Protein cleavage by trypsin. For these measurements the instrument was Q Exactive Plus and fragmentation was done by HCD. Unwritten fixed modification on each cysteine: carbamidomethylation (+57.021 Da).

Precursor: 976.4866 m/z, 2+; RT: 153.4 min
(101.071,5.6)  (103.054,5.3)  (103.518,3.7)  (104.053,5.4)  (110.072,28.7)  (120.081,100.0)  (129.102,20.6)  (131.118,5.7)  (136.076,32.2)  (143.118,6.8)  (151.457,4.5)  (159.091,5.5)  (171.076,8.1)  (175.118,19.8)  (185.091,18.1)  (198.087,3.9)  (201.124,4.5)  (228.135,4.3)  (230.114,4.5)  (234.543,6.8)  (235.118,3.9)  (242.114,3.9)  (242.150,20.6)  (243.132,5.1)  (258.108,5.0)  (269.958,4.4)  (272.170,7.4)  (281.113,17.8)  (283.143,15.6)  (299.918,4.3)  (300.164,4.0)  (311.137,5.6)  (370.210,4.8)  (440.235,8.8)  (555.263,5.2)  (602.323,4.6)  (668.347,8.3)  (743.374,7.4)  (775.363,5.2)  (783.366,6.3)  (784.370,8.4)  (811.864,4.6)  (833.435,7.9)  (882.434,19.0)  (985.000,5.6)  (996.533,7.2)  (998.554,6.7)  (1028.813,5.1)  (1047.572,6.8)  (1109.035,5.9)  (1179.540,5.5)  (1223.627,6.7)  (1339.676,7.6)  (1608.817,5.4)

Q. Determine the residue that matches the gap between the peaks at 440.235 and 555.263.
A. The distance between the peaks is 115.028, which fits the residue mass of aspartate (D), 115.027.

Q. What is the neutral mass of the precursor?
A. Neutral mass: 1950.959 Da; formula: (m/z − 1.00728) × 2.

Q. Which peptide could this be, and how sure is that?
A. LEEELDDLLVDLDHQR
Estimated confidence: 99%

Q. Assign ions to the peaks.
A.
- immonium H, 110.072
- y1, 175.118
- y7, 882.434
- y3, 440.235
- y5, 668.347
- y10, 1223.627
- y6, 783.366
- immonium Q, 101.071
- y4, 555.263
- b2, 243.132

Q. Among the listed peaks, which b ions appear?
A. b2.